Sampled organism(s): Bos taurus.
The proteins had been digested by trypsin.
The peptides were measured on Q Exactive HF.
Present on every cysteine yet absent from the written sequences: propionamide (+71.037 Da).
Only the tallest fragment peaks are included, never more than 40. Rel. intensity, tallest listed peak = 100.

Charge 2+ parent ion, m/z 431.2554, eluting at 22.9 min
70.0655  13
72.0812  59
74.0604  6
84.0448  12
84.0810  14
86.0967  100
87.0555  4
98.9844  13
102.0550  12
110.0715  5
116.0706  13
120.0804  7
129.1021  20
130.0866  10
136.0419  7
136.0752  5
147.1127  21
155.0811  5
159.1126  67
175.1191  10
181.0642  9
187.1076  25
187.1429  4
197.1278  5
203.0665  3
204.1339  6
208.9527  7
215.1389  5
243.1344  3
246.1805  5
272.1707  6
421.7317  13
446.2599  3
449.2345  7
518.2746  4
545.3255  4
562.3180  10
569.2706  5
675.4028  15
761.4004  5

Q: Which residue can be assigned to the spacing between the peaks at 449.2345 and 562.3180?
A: The gap equals 113.0835 and corresponds to leucine or isoleucine (L/I), which has a residue mass of 113.0841.

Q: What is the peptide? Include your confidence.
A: SVIINTSK
How sure: near certain, 99%

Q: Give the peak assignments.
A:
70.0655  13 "?"
72.0812  59 "immonium V"
74.0604  6 "immonium T"
84.0448  12 "?"
84.0810  14 "immonium K-NH3"
86.0967  100 "immonium L/I"
87.0555  4 "immonium N"
98.9844  13 "?"
102.0550  12 "?"
110.0715  5 "?"
116.0706  13 "?"
120.0804  7 "?"
129.1021  20 "y1-H2O"
130.0866  10 "y1-NH3"
136.0419  7 "?"
136.0752  5 "?"
147.1127  21 "y1"
155.0811  5 "?"
159.1126  67 "a2"
175.1191  10 "?"
181.0642  9 "?"
187.1076  25 "b2"
187.1429  4 "?"
197.1278  5 "?"
203.0665  3 "?"
204.1339  6 "?"
208.9527  7 "?"
215.1389  5 "?"
243.1344  3 "?"
246.1805  5 "?"
272.1707  6 "?"
421.7317  13 "?"
446.2599  3 "?"
449.2345  7 "y4"
518.2746  4 "?"
545.3255  4 "?"
562.3180  10 "y5"
569.2706  5 "?"
675.4028  15 "y6"
761.4004  5 "?"

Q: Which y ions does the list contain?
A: y1, y4, y5 and y6.

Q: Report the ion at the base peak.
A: m/z 86.0967 is due to immonium L/I, that is, the immonium ion of leucine or isoleucine.